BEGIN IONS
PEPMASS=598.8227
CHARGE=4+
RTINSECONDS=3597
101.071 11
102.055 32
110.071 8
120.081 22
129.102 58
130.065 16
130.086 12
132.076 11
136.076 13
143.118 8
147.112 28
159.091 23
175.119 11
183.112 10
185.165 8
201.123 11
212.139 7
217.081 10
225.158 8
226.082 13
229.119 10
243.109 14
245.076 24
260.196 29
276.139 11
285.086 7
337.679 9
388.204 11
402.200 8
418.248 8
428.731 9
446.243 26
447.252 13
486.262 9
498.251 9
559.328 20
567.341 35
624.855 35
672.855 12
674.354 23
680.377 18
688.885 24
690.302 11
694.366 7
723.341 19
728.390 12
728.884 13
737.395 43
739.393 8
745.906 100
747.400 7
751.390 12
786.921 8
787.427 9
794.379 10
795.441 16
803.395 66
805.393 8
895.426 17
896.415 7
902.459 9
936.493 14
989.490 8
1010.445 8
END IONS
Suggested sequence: M(ox)KGLIDEVNQDFTNRINKLK
Conf.: 0.99
Calculated monoisotopic mass: 2391.2580 Da
Mass error: +1.5 ppm
From protein: Fibrinogen alpha chain (FGA, P02671)
Protein positions: 70-89
Annotation: 745.906 [y12^2+], 803.395 [b7], 129.102 [y1-18], 737.395 [y12-17^2+], 624.855 [y10^2+], 567.341 [y9^2+], 102.055 [immonium E], 260.196 [y2], 147.112 [y1], 446.243 [b4], 688.885 [y11^2+], 245.076 [internal DE], 674.354 [b6], 120.081 [immonium F], 559.328 [b5], 680.377 [y11-17^2+], 795.441 [y13^2+], 243.109 [internal NQ], 130.086 [y1-17], 201.123 [internal ID-28], 101.071 [immonium Q], 276.139 [b2], 217.081 [internal DE-28], 229.119 [internal ID], 787.427 [y13-17^2+ iso1], 902.459 [b8], 337.679 [b6^2+], 402.200 [b7^2+], 739.393 [b7-64], 786.921 [y13-17^2+], 418.248 [a4], 212.139 [b2-64]

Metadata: Sample organism: Homo sapiens. Recorded for this sample: material: ejaculated spermatozoa. Digestion enzyme: trypsin. The experiment used HCD for fragmentation.